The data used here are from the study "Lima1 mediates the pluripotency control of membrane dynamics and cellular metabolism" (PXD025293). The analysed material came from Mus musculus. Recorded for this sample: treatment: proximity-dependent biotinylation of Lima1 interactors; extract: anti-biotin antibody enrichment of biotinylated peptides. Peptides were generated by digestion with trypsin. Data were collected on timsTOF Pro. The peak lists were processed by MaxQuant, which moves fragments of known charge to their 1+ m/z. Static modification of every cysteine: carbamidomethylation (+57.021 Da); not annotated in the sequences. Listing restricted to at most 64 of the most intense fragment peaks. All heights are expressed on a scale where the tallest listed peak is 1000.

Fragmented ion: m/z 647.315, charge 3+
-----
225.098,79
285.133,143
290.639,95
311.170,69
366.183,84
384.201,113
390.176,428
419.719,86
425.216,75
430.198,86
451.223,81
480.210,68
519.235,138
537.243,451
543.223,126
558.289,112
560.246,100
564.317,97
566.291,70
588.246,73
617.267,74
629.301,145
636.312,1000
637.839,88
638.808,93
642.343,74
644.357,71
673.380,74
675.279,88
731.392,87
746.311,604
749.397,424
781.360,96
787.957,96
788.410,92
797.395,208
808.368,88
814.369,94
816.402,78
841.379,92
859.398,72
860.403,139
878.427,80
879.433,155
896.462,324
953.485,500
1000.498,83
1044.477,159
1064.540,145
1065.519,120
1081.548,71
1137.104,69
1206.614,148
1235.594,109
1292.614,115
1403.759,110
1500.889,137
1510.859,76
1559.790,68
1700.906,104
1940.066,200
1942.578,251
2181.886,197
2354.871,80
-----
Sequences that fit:
  LADQCTGLQGFLVFHSF - 0.99
Chemical formula: C89H130N22O25S | Calculated monoisotopic mass: 1938.9298 Da | Explained intensity: 50% | Bonds covered: 9 of 16 | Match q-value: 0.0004
Peaks accounted for: 636.312 = y5; 746.311 = b7; 953.485 = y8; 537.243 = y4; 390.176 = y3; 749.397 = y6; 896.462 = y7; 1044.477 = b10; 285.133 = int(FH); 519.235 = y4-18; 384.201 = int(VFH); 560.246 = a5; 841.379 = b8-18; 731.392 = y6-18; 225.098 = int(HS); 588.246 = b5; 859.398 = b8; 1081.548 = y9